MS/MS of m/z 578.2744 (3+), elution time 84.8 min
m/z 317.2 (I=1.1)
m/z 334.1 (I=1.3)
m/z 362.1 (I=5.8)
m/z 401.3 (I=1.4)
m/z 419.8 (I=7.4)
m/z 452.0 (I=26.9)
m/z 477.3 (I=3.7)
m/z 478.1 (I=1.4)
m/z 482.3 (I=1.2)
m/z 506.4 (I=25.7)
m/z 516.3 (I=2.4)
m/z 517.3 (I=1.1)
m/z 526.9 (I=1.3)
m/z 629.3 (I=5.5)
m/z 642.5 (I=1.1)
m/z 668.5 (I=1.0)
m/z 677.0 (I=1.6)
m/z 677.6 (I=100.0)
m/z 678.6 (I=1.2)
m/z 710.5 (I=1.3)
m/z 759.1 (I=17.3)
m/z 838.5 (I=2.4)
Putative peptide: DTYPFGVDPVWHGSR
Conf.: 0.90
Formula: C80H109N21O23
Cleavages seen: 4 of 14
Observed mass: 1731.801 Da
Order taken from the database: D1-T2, F5-D8, P9-R15
Marked peaks: 362.1 (b3-H2O), 452.0 (y12+++), 506.4 (y13+++), 629.3 (y11++), 677.6 (y12++), 759.1 (y13++), 838.5 (y7)

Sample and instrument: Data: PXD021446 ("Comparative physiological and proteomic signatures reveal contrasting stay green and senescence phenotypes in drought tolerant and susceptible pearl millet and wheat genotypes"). Organisms in this study: Triticum aestivum and [Pennisetum] glaucum subsp. monodii. Sample details: extract: total protein, SDS-PAGE pre-fractionated, in-gel tryptic digest. Protease: trypsin. Which instrument and fragmentation? LTQ Orbitrap Elite and CID. Fragments were measured at unit resolution, so match them within 0.5 m/z.